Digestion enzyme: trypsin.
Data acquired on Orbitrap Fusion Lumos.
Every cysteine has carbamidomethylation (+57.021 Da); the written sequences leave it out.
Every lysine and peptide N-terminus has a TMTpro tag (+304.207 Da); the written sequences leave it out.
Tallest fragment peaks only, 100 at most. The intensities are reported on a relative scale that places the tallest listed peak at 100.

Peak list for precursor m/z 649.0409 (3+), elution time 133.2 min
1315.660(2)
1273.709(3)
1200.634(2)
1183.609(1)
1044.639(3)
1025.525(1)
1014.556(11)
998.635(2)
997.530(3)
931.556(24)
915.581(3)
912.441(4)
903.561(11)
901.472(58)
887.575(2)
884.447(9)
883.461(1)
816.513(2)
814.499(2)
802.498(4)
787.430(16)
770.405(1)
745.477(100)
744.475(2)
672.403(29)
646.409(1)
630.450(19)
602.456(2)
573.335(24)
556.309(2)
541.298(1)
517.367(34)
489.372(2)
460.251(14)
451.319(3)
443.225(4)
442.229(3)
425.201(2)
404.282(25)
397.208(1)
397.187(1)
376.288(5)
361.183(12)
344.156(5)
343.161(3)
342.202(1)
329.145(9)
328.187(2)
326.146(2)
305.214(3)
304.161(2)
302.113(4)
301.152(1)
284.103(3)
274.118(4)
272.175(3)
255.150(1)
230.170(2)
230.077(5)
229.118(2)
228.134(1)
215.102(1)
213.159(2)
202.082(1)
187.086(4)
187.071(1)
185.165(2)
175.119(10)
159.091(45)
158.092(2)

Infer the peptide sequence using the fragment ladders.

Precursor record: m/z 649.0409 | charge 3+ | neutral mass 1944.101 Da.

The y ladder begins at 19.018 (water plus a proton) and is read from the C-terminus:
y1 175.119: +156.101 = R
y2 304.161: +129.042 = E
y3 361.183: +57.022 = G
y4 460.251: +99.068 = V
y5 573.335: +113.084 = L/I
y6 672.403: +99.068 = V
y7 787.430: +115.027 = D
y8 901.472: +114.042 = N
y9 1014.556: +113.084 = L/I
y10 1200.634: +186.078 = W
y11 1315.660: +115.026 = D
Gap from the last y ion to MH+: 629.45 = a stretch of undetermined residues

The b series is read from the N-terminus and starts from a proton (1.007):
b1 404.282: +403.275 = V with the terminal +304.21
b2 517.367: +113.085 = L/I
b3 630.450: +113.083 = L/I
b4 745.477: +115.027 = D
b5 931.556: +186.079 = W
b6 1044.639: +113.083 = L/I
b8 1273.709: +229.070 = a gap consistent with D + N

With a calculated mass of 1944.101 Da, VLIDWINDVLVGER is the matched peptide. Note that the steps do not separate L from I.

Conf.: 0.99
Peak identities: 158.092 -> y1-NH3 | 159.091 -> imm. W | 175.119 -> y1 | 185.165 -> int. VL-CO | 187.071 -> int. GE | 202.082 -> int. ND-CO | 213.159 -> int. VL | 215.102 -> int. DV | 228.134 -> int. IN | 229.118 -> int. ID | 230.077 -> int. ND | 274.118 -> int. DW-CO | 302.113 -> int. DW | 304.161 -> y2 | 305.214 -> tag ion | 328.187 -> int. DVL | 329.145 -> int. NDV | 342.202 -> int. LID | 343.161 -> int. IND | 344.156 -> y3-NH3 | 361.183 -> y3 | 376.288 -> a1 | 404.282 -> b1 | 442.229 -> int. INDV | 443.225 -> y4-NH3 | 460.251 -> y4 | 489.372 -> a2 | 517.367 -> b2 | 556.309 -> y5-NH3 | 573.335 -> y5 | 602.456 -> a3 | 630.450 -> b3 | 672.403 -> y6 | 745.477 -> b4 | 770.405 -> y7-NH3 | 787.430 -> y7 | 883.461 -> y8-H2O | 884.447 -> y8-NH3 | 901.472 -> y8 | 903.561 -> a5 | 931.556 -> b5 | 997.530 -> y9-NH3 | 1014.556 -> y9 | 1044.639 -> b6 | 1183.609 -> y10-NH3 | 1200.634 -> y10 | 1273.709 -> b8 | 1315.660 -> y11